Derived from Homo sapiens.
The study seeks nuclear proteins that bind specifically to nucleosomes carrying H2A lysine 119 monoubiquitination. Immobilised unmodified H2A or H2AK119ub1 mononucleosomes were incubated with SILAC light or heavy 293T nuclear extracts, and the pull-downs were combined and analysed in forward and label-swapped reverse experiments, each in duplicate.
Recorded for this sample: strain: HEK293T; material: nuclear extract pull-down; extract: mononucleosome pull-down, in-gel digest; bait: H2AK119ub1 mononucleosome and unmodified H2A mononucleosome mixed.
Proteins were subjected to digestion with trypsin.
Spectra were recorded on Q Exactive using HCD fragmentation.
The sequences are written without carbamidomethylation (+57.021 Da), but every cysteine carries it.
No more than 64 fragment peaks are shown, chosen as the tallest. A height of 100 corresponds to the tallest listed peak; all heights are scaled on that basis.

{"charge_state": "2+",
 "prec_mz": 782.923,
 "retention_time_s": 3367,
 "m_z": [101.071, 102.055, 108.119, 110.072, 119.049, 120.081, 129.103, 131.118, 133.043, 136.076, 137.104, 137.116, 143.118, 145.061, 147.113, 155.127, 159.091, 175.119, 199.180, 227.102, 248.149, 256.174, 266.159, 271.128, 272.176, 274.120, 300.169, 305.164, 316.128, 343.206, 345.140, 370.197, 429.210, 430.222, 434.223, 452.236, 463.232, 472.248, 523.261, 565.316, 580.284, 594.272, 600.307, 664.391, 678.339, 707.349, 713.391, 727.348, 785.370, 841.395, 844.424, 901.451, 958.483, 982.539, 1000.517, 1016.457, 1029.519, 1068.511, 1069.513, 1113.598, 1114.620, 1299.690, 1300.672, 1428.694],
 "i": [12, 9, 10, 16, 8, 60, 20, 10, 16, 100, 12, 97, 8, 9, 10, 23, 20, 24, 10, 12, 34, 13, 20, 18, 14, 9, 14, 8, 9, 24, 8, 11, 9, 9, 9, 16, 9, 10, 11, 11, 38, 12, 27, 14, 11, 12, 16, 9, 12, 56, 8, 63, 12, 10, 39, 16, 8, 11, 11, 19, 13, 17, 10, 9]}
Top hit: K(+8)EWLVGMLGAESTK(+8) (confidence 0.99)
Mods: a heavy SILAC label on K1 and a heavy SILAC label on K14
Share of listed intensity explained: 42%
Bond coverage: 11 of 13
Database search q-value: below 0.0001
Peak labels: 102.055 is imm. E; 137.116 is y1-H2O; 155.127 is y1; 159.091 is imm. W; 248.149 is b2-H2O; 256.174 is y2; 266.159 is b2; 343.206 is y3; 345.140 is internal GAES; 429.210 is internal EWL; 434.223 is b3-H2O; 452.236 is b3; 472.248 is y4; 565.316 is b4; 600.307 is y6; 664.391 is b5; 713.391 is y7; 844.424 is y8; 901.451 is y9; 1000.517 is y10; 1113.598 is y11; 1299.690 is y12